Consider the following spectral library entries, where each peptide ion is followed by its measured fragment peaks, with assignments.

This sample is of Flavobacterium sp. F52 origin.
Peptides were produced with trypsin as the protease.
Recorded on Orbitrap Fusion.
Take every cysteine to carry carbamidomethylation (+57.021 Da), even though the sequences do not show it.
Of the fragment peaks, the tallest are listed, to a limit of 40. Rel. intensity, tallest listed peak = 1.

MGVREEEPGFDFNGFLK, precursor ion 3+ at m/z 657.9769
<peaks>
{384.739, 0.040}
{402.188, 0.081}
{416.186, 0.186} = b7^2+
{417.174, 0.056} = PGFD internal
{420.716, 0.068} = y7^2+
{464.710, 0.051} = b8^2+
{465.208, 0.062}
{493.222, 0.196} = b9^2+
{494.752, 0.063}
{552.759, 0.090}
{566.754, 0.084} = b10^2+
{571.285, 1.000} = y10^2+
{578.332, 0.133} = y5
{624.274, 0.042} = b11^2+
{624.776, 0.080}
{643.943, 0.039}
{647.988, 0.043}
{651.980, 0.069} = precursor-18^3+
{652.306, 0.154} = precursor-17^3+
{652.998, 0.048}
{653.281, 0.066}
{653.338, 0.063}
{659.972, 0.086}
{697.794, 0.043} = b12^2+
{698.306, 0.043}
{700.334, 0.091} = y12^2+
{702.322, 0.127} = b6
{708.373, 0.053} = y6-17
{725.394, 0.191} = y6
{768.473, 0.057}
{803.371, 0.063} = a7
{804.372, 0.090}
{831.364, 0.845} = b7
{840.422, 0.476} = y7
{920.945, 0.140} = y16^2+
{985.438, 0.148} = b9
{987.501, 0.053} = y8
{988.499, 0.065} = y8 M+1
{1044.509, 0.066} = y9
{1141.573, 0.096} = y10
</peaks>
Posterior probability: 99%

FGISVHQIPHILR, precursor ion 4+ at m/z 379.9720
<peaks>
{220.110, 0.036}
{235.122, 0.031}
{249.102, 0.039}
{266.125, 0.114} = HQ internal
{269.676, 0.031} = y4^2+
{288.205, 0.053} = y2
{306.155, 0.091} = SVH-18 internal
{318.203, 0.043} = y5^2+
{324.167, 0.080} = SVH internal
{338.536, 0.058} = y8^3+
{341.192, 0.037}
{344.171, 0.050}
{348.201, 0.078} = IPH internal
{361.198, 0.103}
{365.194, 0.037} = VHQ internal
{401.287, 0.262} = y3
{434.209, 0.030}
{452.225, 0.124} = SVHQ internal
{459.234, 0.043}
{476.258, 0.046} = HQIP internal
{489.786, 0.060}
{490.287, 0.099}
{507.302, 0.066} = y8^2+
{507.803, 0.098}
{521.313, 0.063} = y4-17
{538.342, 0.225} = y4
{565.305, 0.032}
{566.306, 0.041}
{575.361, 0.045}
{600.356, 0.032} = y10^2+
{618.372, 0.144} = y5-17
{622.330, 0.045}
{635.395, 1.000} = y5
{638.417, 0.029}
{702.435, 0.031}
{735.407, 0.042}
{748.478, 0.312} = y6
{859.518, 0.049} = y7-17
{876.539, 0.316} = y7
{1013.602, 0.046} = y8
</peaks>
Posterior probability: 99%

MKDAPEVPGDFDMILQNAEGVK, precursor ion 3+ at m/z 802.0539
<peaks>
{303.201, 0.089} = y3
{429.735, 0.179} = y8^2+
{446.205, 0.115} = b4
{486.279, 0.123} = y9^2+
{503.280, 0.063} = y5
{520.738, 0.057} = b10^2+
{532.203, 0.153} = PGDFD internal
{551.801, 0.055} = y10^2+
{617.322, 0.492} = y6
{640.325, 0.077}
{651.785, 0.212} = b12^2+
{663.237, 0.053}
{679.806, 0.086}
{703.303, 0.111}
{708.295, 0.074} = b13-18^2+
{717.305, 0.384} = b13^2+
{718.799, 0.073}
{728.351, 0.057} = y7-17
{745.380, 0.767} = y7
{759.847, 0.196}
{771.367, 0.833} = b7
{773.846, 0.457} = b14^2+
{776.328, 0.056}
{776.333, 0.069}
{796.380, 0.130} = precursor-17^3+
{804.103, 0.072}
{804.110, 0.076}
{804.403, 0.082}
{808.878, 0.058} = y15-17^2+
{817.395, 0.750} = y15^2+
{821.880, 0.061} = b15-17^2+
{830.389, 0.190} = b15^2+
{858.465, 1.000} = y8
{867.421, 0.055}
{894.422, 0.098} = b16^2+
{971.549, 0.220} = y9
{980.479, 0.078}
{987.453, 0.044}
{1051.990, 0.063}
{1129.525, 0.092} = b21^2+
</peaks>
Posterior probability: 99%

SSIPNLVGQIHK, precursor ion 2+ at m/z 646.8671
<peaks>
{212.105, 0.037}
{270.149, 0.044}
{284.172, 0.053} = y2
{317.217, 0.038}
{324.128, 0.229}
{379.232, 0.041}
{437.212, 0.120}
{494.778, 0.053} = y9-17^2+
{495.789, 0.046}
{503.293, 1.000} = y9^2+
{525.250, 0.036}
{525.309, 0.041} = y4
{535.298, 0.036}
{559.834, 0.109} = y10^2+
{573.854, 0.035}
{582.333, 0.452} = y5
{598.766, 0.041}
{617.797, 0.045}
{618.300, 0.059}
{618.802, 0.059}
{628.792, 0.143}
{629.289, 0.182}
{637.305, 0.074}
{637.809, 0.159}
{637.847, 0.038}
{681.401, 0.351} = y6
{722.417, 0.058}
{768.375, 0.055}
{794.483, 0.153} = y7
{854.404, 0.068}
{855.402, 0.171}
{859.484, 0.036}
{908.529, 0.098} = y8
{967.484, 0.048}
{968.493, 0.102}
{969.482, 0.078}
{1005.579, 0.726} = y9
{1068.436, 0.037}
{1097.533, 0.050}
{1098.531, 0.117}
</peaks>
Posterior probability: 99%

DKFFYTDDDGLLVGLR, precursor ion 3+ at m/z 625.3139
<peaks>
{271.178, 0.031} = y2-17
{288.203, 0.030} = y2
{328.199, 0.030} = y3-17
{345.224, 0.426} = y3
{391.198, 0.056} = b3
{444.291, 0.799} = y4
{447.132, 0.049} = TDDD internal
{510.269, 0.024} = a4
{538.263, 0.058} = b4
{557.375, 1.000} = y5
{567.361, 0.029}
{584.730, 0.029}
{603.242, 0.026}
{603.745, 0.027}
{610.199, 0.024}
{611.294, 0.032}
{611.311, 0.027}
{614.300, 0.030}
{620.304, 0.028}
{636.280, 0.033}
{645.291, 0.026}
{645.782, 0.028}
{655.306, 0.024}
{670.458, 0.063} = y6
{673.331, 0.057} = a5
{684.316, 0.036}
{701.328, 0.163} = b5
{708.409, 0.027}
{726.360, 0.030}
{727.478, 0.191} = y7
{753.906, 0.027}
{754.914, 0.051}
{755.345, 0.028}
{802.376, 0.045} = b6
{842.509, 0.087} = y8
{917.407, 0.031} = b7
{957.528, 0.057} = y9
{961.356, 0.025}
{1204.477, 0.122} = b10
{1317.568, 0.048} = b11
</peaks>
Posterior probability: 99%